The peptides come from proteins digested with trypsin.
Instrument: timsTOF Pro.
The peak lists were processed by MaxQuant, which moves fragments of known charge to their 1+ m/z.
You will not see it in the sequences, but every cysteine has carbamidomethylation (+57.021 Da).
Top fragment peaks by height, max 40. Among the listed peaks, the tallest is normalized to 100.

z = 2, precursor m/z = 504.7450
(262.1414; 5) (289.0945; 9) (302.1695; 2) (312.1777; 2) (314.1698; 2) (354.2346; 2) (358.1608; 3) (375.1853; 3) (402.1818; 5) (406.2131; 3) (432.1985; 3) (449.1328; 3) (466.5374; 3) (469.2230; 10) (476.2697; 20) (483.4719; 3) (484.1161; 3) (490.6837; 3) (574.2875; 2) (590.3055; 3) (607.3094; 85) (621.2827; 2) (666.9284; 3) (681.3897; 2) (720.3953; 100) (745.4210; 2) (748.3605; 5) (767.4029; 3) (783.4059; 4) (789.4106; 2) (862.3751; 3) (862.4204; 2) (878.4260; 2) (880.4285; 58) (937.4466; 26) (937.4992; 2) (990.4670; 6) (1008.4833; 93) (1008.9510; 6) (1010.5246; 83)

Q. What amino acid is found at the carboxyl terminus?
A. That is lysine (K).

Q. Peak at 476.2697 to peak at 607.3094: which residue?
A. The gap is 131.0397, which matches methionine (M), residue mass 131.0405.

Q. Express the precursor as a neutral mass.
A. Result 1007.475 Da; calc: (m/z − 1.00728) × 2.

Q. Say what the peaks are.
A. 262.1414 y2 +DK | 476.2697 y3 +K[hydroxyisobutyryl] | 607.3094 y4 +M | 720.3953 y5 +L | 880.4285 y6 +C | 937.4466 y7 +G | 469.2230 y7++ | 289.0945 b3 +AGC | 402.1818 b4 +L | 862.3751 b7 +MK[hydroxyisobutyryl]D | 862.4204 y6-H2O | 432.1985 y6-NH3++ | 1008.4833 p | 574.2875 LMK[hydroxyisobutyryl]D internal

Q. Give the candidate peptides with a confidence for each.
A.
1) AGCLMK[hydroxyisobutyryl]DK [90%]

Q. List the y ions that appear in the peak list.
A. y2, y3, y4, y5, y6 and y7.

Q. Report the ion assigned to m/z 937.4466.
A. The identity of the m/z 937.4466 peak is y7: the last 7 residues (GCLMKDK), charge 1+.

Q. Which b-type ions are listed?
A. b3, b4 and b7.